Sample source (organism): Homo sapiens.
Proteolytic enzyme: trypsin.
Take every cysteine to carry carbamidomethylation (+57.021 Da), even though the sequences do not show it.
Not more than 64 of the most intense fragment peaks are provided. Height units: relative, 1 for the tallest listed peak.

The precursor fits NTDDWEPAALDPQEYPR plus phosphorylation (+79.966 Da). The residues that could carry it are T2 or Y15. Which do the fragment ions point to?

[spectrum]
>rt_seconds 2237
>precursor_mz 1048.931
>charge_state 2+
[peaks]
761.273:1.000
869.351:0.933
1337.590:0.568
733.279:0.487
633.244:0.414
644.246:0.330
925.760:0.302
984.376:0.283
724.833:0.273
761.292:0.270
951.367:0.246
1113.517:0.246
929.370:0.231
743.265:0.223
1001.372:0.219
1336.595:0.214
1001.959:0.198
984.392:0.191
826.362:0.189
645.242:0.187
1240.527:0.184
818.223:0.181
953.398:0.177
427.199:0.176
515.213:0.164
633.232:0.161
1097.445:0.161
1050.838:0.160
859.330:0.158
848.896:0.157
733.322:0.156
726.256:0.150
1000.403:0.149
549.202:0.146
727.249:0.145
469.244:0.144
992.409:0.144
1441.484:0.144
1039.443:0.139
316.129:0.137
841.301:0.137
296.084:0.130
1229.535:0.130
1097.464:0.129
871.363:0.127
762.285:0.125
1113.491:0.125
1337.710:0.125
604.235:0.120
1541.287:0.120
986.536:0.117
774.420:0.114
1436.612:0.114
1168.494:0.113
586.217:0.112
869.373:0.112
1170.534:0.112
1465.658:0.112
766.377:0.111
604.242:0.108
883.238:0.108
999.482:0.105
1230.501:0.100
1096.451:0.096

Y15 is the modified position, so the peptide reads NTDDWEPAALDPQEY(+79.97)PR. The signal assigned to y4 at 644.246, b6 at 761.273 and y6 at 869.351 is compatible with Y15 and not with T2.

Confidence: high
Peak identities:
- y4, 644.246
- y6, 869.351
- y7, 984.376
- y8, 1097.464
- y9, 1168.494
- y11, 1336.595
- y12, 1465.658
- y12++, 733.322
- y13++, 826.362
- b6, 761.273
- b8, 929.370
- b9, 1000.403
- b10, 1113.491
- b6-H2O, 743.265
- b7-NH3, 841.301
- b10-NH3, 1096.451
- b13-NH3, 1436.612
- a6, 733.279